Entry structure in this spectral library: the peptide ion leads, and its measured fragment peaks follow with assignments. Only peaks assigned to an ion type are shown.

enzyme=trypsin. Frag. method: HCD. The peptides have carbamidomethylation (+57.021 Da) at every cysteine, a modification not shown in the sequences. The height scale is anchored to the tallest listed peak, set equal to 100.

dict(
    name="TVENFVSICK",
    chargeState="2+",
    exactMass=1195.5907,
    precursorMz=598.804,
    peak_list=[
    (173.129,100,"a2"),
    (201.124,30,"b2"),
    (996.485,27,"y8"),
    (307.144,25,"y2"),
    (507.260,21,"y4"),
    (129.102,16,"y1-H2O"),
    (606.328,13,"y5"),
    (147.113,13,"y1"),
    (867.440,11,"y7"),
    (753.399,9,"y6"),
    (130.087,8,"y1-NH3"),
    (420.228,6,"y3"),
    (244.093,6,"internal EN"),
    (229.119,5,"internal VE"),
    (391.161,5,"internal ENF"),
    (979.462,4,"y8-NH3"),
    (330.167,4,"b3"),
    (373.150,4,"internal ENF-H2O"),
    (978.469,4,"y8-H2O"),
    (133.044,4,"imm C(cam)"),
    (183.113,3,"b2-H2O"),
    (573.266,3,"b5-H2O"),
    (226.083,3,"internal EN-H2O"),
    (262.120,3,"internal NF"),
    (289.134,2,"y2-H2O"),
    (448.222,2,"internal NFVS"),
    (672.338,2,"b6-H2O"),
    (591.273,2,"b5"),
    (234.126,2,"internal NF-CO")
]
)
Confidence: 99%

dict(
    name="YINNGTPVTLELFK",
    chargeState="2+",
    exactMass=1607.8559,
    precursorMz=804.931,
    peak_list=[
    (249.161,100,"a2"),
    (946.565,66,"y8"),
    (277.155,21,"b2"),
    (1104.633,20,"y10"),
    (750.440,18,"y6"),
    (294.183,11,"y2"),
    (473.782,11,"y8²⁺"),
    (1047.605,11,"y9"),
    (1315.693,10,"b12"),
    (407.266,9,"y3"),
    (540.301,9,"internal PVTLE"),
    (536.310,9,"y4"),
    (391.197,7,"b3"),
    (649.394,6,"y5"),
    (601.325,6,"y11-NH3²⁺")
]
)
Confidence: 90%